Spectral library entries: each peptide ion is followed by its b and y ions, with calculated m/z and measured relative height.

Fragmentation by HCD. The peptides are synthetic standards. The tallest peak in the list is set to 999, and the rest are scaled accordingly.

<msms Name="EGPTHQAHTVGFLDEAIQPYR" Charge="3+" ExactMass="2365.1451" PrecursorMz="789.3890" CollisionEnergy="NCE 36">
<productMz>175.119 187.071 338.182 429.696 435.235 480.220 522.231 529.754 558.265 563.294 631.799 650.289 676.378 721.326 745.855 747.415 810.376 845.895 876.457 959.433 991.484 1058.501 1104.568 1115.523 1251.637 1262.591 1308.658 1407.727 1508.774</productMz>
<h>360 50 60 310 749 250 120 70 370 390 90 90 450 200 90 649 50 20 759 30 999 30 490 60 160 30 639 140 70</h>
<annotation>"y1+" "b2+" "y2+" "b8++" "y3+" "b9++" "b5+" "b10++" "b11++" "y4+" "b12++" "b6+" "y5+" "b7+" "b14++" "y6+" "b15++" "b16++" "y7+" "b9+" "y8+" "b10+" "y9+" "b11+" "y10+" "b12+" "y11+" "y12+" "y13+"</annotation>
</msms>

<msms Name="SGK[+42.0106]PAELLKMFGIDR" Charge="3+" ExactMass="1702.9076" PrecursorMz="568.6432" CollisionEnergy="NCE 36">
<productMz>145.061 175.119 290.146 315.166 403.230 412.219 433.731 460.251 490.273 546.815 607.320 611.337 612.299 646.855 695.382 725.383 738.360 780.434 866.455 979.539 1092.623 1221.666 1292.703 1389.756</productMz>
<h>110 340 40 999 10 50 100 300 40 50 519 130 10 240 999 10 949 30 969 609 300 190 130 40</h>
<annotation>"b2+" "y1+" "y2+" "b3+" "y3+" "b4+" "y7++" "y4+" "y8++" "y9++" "y5+" "y10++" "b6+" "y11++" "y12++" "b7+" "y6+" "y13++" "y7+" "y8+" "y9+" "y10+" "y11+" "y12+"</annotation>
</msms>

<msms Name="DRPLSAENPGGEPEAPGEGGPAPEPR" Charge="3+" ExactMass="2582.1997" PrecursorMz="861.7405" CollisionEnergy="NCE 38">
<productMz>175.119 272.135 272.172 482.272 498.267 519.254 532.262 567.781 569.304 640.341 666.357 680.828 723.378 769.384 780.400 883.427 909.442 966.464 980.480 1037.501 1063.517 1094.522 1134.554 1223.565 1263.596 1360.649 1449.661 1520.698</productMz>
<h>120 100 789 30 270 30 170 30 60 70 210 40 180 310 470 559 130 310 30 50 999 150 210 380 70 350 90 30</h>
<annotation>"y1+" "b2+" "y2+" "b4+" "y4+" "b10++" "y11++" "y12++" "y5+" "b6+" "y6+" "y14++" "y7+" "b7+" "y8+" "b8+" "y9+" "y10+" "b9+" "b10+" "y11+" "b11+" "y12+" "b12+" "y13+" "y14+" "b14+" "b15+"</annotation>
</msms>

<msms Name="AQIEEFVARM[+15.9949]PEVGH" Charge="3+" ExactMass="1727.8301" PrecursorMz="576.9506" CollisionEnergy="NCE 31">
<productMz>156.077 200.103 213.098 312.167 313.187 456.721 506.256 538.262 579.790 644.311 644.821 685.297 708.832 709.343 765.375 912.436 1011.504 1158.572</productMz>
<h>999 989 430 140 120 70 110 150 160 280 180 50 549 400 779 90 40 30</h>
<annotation>"y1+" "b2+" "y2+" "y3+" "b3+" "y8++" "y9++" "y5+" "y10++" "y11++" "b11++" "y6+" "y12++" "b12++" "y13++" "y8+" "y9+" "y10+"</annotation>
</msms>

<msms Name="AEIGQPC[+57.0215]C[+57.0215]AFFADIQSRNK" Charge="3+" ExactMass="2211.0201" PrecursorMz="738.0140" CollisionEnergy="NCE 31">
<productMz>201.087 261.156 314.171 371.193 373.219 499.251 504.289 539.786 613.320 632.347 648.838 728.854 745.432 808.869 857.395 860.458 921.425 931.496 949.935 1006.477 1078.564 1225.632 1296.670 1456.700</productMz>
<h>300 10 70 40 20 30 50 10 20 60 20 50 100 90 999 70 10 110 170 60 110 60 30 30</h>
<annotation>"b2+" "y2+" "b3+" "b4+" "y6++" "b5+" "y4+" "y9++" "y10++" "y5+" "y11++" "y12++" "y6+" "y13++" "y14++" "y7+" "y15++" "y8+" "y16++" "y17++" "y9+" "y10+" "y11+" "y12+"</annotation>
</msms>

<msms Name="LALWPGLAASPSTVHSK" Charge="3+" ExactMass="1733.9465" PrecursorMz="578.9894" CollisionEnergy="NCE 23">
<productMz>185.128 234.145 298.213 371.204 378.206 421.722 484.292 492.759 577.812 626.338 638.366 658.352 719.378 751.450 755.405 775.920 811.438 822.487 842.437 893.524 913.474 984.511 1251.669</productMz>
<h>160 10 100 30 90 40 100 20 20 999 20 10 310 20 150 160 60 30 70 20 40 20 20</h>
<annotation>"b2+" "y2+" "b3+" "y3+" "y7++" "y8++" "b4+" "y10++" "y12++" "y13++" "b6+" "y6+" "y14++" "b7+" "y7+" "y15++" "y16++" "b8+" "y8+" "b9+" "y9+" "y10+" "y13+"</annotation>
</msms>

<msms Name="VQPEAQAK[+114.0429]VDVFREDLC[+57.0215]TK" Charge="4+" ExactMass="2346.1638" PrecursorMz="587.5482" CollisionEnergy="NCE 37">
<productMz>147.113 228.134 248.160 408.191 521.275 534.761 584.295 636.302 641.808 647.334 691.343 707.353 765.345 812.412 847.930 911.959 921.446 947.478 1011.999 1068.514 1167.583 1282.610 1381.678 1623.816 1694.853</productMz>
<h>579 999 619 599 569 140 539 90 539 160 579 180 100 410 689 100 120 500 200 210 340 500 360 130 70</h>
<annotation>"y1+" "b2+" "y2+" "y3+" "y4+" "y8++" "y9++" "y5+" "y10++" "b16+++" "y11++" "y17+++" "y6+" "y12++" "y13++" "y14++" "y7+" "y15++" "y16++" "y8+" "y9+" "y10+" "y11+" "y12+" "y13+"</annotation>
</msms>

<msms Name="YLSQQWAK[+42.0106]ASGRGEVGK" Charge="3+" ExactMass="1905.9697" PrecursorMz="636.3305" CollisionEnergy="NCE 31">
<productMz>147.113 204.134 277.155 303.203 364.187 515.786 551.304 644.344 645.368 708.373 772.402 789.421 815.918 860.458 872.460 1030.564 1101.601 1287.680</productMz>
<h>40 100 160 70 40 30 160 250 30 200 80 120 999 160 130 70 130 70</h>
<annotation>"y1+" "y2+" "b2+" "y3+" "b3+" "y10++" "y11++" "y12++" "y6+" "y13++" "y14++" "y8+" "y15++" "y9+" "y16++" "y10+" "y11+" "y12+"</annotation>
</msms>

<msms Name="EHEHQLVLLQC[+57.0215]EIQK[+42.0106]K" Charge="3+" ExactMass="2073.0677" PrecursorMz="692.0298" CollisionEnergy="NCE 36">
<productMz>147.113 317.218 331.138 387.680 437.214 445.277 493.756 533.210 558.361 661.269 687.404 774.353 847.434 873.421 975.493 986.505 1088.577</productMz>
<h>360 929 869 789 849 390 410 180 569 799 330 939 859 999 380 589 180</h>
<annotation>"y1+" "y2+" "b5++" "b6++" "b7++" "y3+" "b8++" "b4+" "y4+" "b5+" "y5+" "b6+" "y6+" "b7+" "y7+" "b8+" "y8+"</annotation>
</msms>